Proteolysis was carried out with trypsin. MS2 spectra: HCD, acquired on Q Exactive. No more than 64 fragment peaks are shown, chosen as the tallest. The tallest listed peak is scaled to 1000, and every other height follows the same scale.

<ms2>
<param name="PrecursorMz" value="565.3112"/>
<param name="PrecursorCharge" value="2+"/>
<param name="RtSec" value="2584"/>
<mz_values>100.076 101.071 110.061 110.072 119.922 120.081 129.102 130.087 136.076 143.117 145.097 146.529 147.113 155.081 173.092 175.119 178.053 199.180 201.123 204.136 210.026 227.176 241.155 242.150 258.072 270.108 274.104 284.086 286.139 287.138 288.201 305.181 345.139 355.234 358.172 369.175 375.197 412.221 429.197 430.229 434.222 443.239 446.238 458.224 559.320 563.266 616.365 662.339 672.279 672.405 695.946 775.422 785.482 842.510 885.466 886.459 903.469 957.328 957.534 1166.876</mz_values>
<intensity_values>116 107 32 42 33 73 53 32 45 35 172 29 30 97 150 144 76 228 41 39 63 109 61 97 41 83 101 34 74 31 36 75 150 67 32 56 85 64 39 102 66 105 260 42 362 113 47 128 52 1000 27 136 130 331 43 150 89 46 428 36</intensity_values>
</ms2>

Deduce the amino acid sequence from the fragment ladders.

Charge 2+ and m/z 565.3112 put the neutral mass of the precursor at 1128.608 Da.

y-ion ladder, read starting at the C-terminus, from H2O plus a proton (19.018):
y1 175.119: +156.101 = R
y3 375.197: +200.078 = a gap that fits A + E (order open)
y4 446.238: +71.041 = A
y5 559.320: +113.082 = L/I
y6 672.405: +113.085 = L/I
y7 785.482: +113.077 = L/I
y8 842.510: +57.028 = G
y9 957.534: +115.024 = D
Going from the last y ion to the whole peptide (MH+): 172.08 = a gap that fits A + T (order open)

Series: b; read from: N-terminus; start: a proton (1.007):
b2 173.092: +172.085 = a gap that fits A + T (order open)
b4 345.139: +172.047 = a gap that fits D + G (order open)
b5 458.224: +113.085 = L/I

Reading, N- to C-terminus: [172.085]DGLLLA[200.078]R (unresolved stretches are given as masses). L is written for L/I.

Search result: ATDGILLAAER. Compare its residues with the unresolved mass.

The gap of 172.085 is AT, calculated 172.085.
The gap of 200.078 is AE, calculated 200.080.
Peptide mass: 1128.614 Da (calculated).

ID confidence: highly likely
Identified fragments:
  145.097 a2
  155.081 b2-H2O
  173.092 b2
  175.119 y1
  199.180 int IL-CO
  227.176 int IL
  270.108 b3-H2O
  274.104 int TDG
  286.139 int DGI
  287.138 y2-NH3
  345.139 b4
  358.172 y3-NH3
  375.197 y3
  430.229 a5
  446.238 y4
  458.224 b5
  559.320 y5
  672.405 y6
  785.482 y7
  842.510 y8
  957.534 y9